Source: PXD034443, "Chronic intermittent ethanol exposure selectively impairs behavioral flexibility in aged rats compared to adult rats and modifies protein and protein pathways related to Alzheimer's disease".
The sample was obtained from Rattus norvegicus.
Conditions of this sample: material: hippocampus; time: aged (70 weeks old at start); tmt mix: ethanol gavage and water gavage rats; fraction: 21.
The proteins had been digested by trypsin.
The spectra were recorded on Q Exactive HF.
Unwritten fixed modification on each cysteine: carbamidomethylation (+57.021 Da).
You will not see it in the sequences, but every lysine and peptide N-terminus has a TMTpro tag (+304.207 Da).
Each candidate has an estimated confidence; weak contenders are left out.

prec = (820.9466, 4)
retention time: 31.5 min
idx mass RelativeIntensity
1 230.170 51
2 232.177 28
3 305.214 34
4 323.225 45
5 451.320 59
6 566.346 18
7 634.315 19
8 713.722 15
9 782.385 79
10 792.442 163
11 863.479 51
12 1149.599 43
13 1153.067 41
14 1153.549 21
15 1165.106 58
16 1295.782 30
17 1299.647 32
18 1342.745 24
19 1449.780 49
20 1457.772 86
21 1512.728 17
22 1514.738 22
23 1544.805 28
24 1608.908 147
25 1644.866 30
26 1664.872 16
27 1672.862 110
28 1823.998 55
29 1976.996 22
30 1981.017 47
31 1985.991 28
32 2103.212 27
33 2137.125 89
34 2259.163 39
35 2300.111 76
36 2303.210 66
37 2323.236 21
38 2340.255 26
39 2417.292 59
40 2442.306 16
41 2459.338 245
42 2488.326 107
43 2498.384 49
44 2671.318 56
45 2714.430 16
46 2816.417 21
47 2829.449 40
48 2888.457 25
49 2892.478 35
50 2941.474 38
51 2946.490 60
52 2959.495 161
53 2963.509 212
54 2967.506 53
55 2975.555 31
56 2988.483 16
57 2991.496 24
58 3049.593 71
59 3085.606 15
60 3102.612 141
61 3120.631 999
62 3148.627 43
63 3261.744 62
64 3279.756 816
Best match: SSSTDQKDSQPSEKAPEDK
Est. probability: 99%
Modifications: only the fixed ones; Chemical formula: C114[13C]28H234N28[15N]8O50; Mass error: -0.1 ppm; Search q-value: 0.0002; From protein: Neurofilament heavy polypeptide (Nefh, P16884); Order not fixed by the main ion series: S1-D5, Q6-K7, P11-E13, P16-E17
Annotated peaks: 305.214 (cleaved tag), 451.320 (y1), 566.346 (y2), 782.385 (b5), 792.442 (y4), 863.479 (y5), 1295.782 (y6), 1342.745 (b7), 1457.772 (b8), 1544.805 (b9), 1608.908 (y9), 1644.866 (a10), 1672.862 (b10), 1823.998 (y11), 1985.991 (b13)